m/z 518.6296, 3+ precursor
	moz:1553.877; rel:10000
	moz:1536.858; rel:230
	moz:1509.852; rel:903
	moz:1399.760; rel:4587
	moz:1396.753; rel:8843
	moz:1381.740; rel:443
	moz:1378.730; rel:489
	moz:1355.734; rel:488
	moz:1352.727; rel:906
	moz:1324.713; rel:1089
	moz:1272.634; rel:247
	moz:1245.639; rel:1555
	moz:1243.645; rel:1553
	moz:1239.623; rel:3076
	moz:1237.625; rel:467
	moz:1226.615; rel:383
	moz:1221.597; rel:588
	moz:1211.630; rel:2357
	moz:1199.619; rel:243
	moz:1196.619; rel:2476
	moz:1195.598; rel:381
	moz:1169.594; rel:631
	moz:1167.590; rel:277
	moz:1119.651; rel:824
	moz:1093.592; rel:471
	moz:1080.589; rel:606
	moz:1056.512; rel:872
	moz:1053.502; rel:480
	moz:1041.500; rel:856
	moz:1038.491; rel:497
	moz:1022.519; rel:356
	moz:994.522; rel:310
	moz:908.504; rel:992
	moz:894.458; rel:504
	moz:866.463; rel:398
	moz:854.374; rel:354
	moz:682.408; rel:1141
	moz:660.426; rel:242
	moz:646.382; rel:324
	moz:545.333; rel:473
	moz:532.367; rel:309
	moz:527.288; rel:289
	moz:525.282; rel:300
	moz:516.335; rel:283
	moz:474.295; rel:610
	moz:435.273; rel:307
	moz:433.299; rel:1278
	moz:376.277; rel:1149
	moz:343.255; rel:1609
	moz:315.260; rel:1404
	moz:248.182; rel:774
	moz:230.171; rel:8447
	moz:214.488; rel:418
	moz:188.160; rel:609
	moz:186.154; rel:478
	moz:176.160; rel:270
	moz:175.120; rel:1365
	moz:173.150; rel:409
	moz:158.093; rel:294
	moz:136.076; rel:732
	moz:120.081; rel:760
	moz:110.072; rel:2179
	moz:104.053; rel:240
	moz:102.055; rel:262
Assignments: 376.277 y1, 433.299 y2, 532.367 y3, 660.426 y4, 908.504 y6, 1080.589 y8, 1211.630 y9, 343.255 b1, 474.295 b2, 545.333 b3, 646.382 b4, 894.458 b6, 1022.519 b7, 315.260 a1, 866.463 a6, 994.522 a7, 1553.877 p, 104.053 immonium M, 230.171 whole tag
Plausible peptides:
1. [+229.1629]-IMATPEQVGK[+229.1629] plus a sodium ion in place of a proton (+21.982 Da), site not determined, 0.90
Organism: Homo sapiens

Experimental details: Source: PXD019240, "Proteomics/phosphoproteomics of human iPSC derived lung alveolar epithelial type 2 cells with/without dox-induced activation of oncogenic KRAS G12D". This sample is of Homo sapiens origin. Conditions of this sample: strain: iPSC line with NKX2-1 GFP and SFTPC tdTomato reporters; material: iPSC-derived alveolar epithelial type 2 cells; genotype: doxycycline-inducible KRAS G12D in AAVS1; extract: whole proteome; tmt mix: doxycycline vs vehicle. Digestion of the proteins employed trypsin. Instrument = Q Exactive HF-X. Fragments with a clear isotope pattern were recalculated as singly charged ions.